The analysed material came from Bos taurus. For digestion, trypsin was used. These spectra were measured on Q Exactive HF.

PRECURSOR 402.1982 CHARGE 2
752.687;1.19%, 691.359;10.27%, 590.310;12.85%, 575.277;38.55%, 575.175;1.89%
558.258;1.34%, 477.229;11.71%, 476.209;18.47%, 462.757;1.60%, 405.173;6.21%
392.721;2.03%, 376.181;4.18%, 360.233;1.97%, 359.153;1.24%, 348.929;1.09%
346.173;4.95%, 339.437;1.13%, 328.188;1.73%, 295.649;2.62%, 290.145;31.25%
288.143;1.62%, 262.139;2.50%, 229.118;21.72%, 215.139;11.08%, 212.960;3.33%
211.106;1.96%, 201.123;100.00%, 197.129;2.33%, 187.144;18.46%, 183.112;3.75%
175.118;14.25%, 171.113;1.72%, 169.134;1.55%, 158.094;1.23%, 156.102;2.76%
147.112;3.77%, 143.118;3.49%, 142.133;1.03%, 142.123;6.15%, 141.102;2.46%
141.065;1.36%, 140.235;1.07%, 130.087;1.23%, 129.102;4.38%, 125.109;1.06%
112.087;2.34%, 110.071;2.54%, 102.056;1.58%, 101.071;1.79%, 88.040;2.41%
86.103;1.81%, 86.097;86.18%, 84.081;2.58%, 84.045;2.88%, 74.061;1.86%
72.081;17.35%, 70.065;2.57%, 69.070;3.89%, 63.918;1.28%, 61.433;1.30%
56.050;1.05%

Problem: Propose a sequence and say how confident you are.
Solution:
#1 DIVADDR - 98%

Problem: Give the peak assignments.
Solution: immonium V = 72.081, immonium L/I = 86.097, a1 = 88.040, immonium R-NH3 = 112.087, int VA-CO = 143.118, y1-NH3 = 158.094, int VA = 171.113, y1 = 175.118, a2 = 201.123, b2-H2O = 211.106, b2 = 229.118, y5++ = 288.143, y2 = 290.145, b3 = 328.188, y3 = 405.173, y4 = 476.209, y5 = 575.277
Probably mixed in: ITITNDK, 2+, precursor 402.73. Ions: y1 = 147.112, b2 = 215.139, y2 = 262.139, y3 = 376.181, y4 = 477.229, y5 = 590.310, y6 = 691.359